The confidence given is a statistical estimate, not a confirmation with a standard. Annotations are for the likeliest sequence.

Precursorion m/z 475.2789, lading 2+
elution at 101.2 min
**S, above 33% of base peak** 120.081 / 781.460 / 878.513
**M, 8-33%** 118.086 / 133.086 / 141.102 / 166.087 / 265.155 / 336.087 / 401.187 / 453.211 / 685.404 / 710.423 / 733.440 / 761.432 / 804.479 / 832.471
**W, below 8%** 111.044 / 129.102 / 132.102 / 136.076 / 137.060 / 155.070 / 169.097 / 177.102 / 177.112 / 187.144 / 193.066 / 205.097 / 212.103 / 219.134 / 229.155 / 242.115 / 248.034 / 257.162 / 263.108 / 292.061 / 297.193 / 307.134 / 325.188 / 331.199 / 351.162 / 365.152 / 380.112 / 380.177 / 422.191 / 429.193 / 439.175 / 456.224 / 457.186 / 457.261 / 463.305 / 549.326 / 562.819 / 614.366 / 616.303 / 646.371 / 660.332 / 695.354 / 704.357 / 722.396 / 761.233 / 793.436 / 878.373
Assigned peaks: y1 = 118.086, imm. F = 120.081, a2 = 141.102, b2 = 169.097, internal-FG-28 = 177.102, internal-FG = 205.097, y2 = 265.155, internal-PAK = 297.193, b5-18 = 463.305, internal-PAKLFG = 614.366, b7 = 685.404, y6 = 710.423, y7 = 781.460, a8 = 804.479, b8 = 832.471, y8 = 878.513
Plausible peptides:
1. APAKLFGFV, 98%
Theoretical neutral mass: 948.5433 Da; Protein match: Tensin-1 (TNS1, Q9HBL0); Residues: 1789-1797; Protein's organism: Homo sapiens; Residues whose order the peaks leave open: K4-G7

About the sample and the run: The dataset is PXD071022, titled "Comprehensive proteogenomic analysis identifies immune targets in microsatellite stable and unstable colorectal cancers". Organism of origin: Homo sapiens. The sample: material: primary tumor tissue (colon); clinical group: gastrointestinal stromal tumor; extract: HLA class I peptides (W6/32 immunoprecipitation). A protease was not used on the sample before the peptides were measured. Source instrument: Orbitrap Ascend.